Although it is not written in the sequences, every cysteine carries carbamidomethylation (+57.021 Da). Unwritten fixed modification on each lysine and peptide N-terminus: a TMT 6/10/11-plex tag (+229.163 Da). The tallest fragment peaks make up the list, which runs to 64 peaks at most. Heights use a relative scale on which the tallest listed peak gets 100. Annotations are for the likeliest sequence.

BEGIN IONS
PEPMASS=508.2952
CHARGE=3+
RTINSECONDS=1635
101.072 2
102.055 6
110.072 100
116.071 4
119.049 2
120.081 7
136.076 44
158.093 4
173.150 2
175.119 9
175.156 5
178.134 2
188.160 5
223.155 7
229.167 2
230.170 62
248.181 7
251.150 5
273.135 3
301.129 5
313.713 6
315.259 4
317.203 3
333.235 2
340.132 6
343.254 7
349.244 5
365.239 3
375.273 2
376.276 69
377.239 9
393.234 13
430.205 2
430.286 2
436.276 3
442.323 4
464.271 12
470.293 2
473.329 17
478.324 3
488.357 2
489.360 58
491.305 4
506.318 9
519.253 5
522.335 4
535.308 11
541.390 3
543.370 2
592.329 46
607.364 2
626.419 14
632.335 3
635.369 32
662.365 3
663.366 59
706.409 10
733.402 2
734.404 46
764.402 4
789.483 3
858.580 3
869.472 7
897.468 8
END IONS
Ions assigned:
376.276	y1 +K
489.360	y2 +L
626.419	y3 +H
313.713	y3++
789.483	y4 +Y
377.239	b1 +F
464.271	b2 +S
535.308	b3 +A
592.329	b4 +G
663.366	b5 +A
734.404	b6 +A
897.468	b7 +Y
349.244	a1
436.276	a2
635.369	a5
706.409	a6
869.472	a7
223.155	HL-CO internal
251.150	HL internal
273.135	YH-CO internal
301.129	YH internal
110.072	immonium H
120.081	immonium F
136.076	immonium Y
230.170	intact tag
Candidate: FSAGAAYHLK
How sure: secure
Modified residues: only the fixed ones | Elemental formula: C66[13C]8H113N15[15N]2O17 | Theoretical neutral mass: 1521.8709 Da | Share of listed intensity explained: 79% | Bonds covered: 9 of 9 | From protein: Syncollin (sycn.1, E7FFZ6) | Neutral mass: 1521.864 Da | Order taken from the database: none

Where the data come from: The origin of the sample is Danio rerio. Experimental condition: material: testis; time: 21 days exposure. Protease: trypsin. Analysis was carried out on Q Exactive.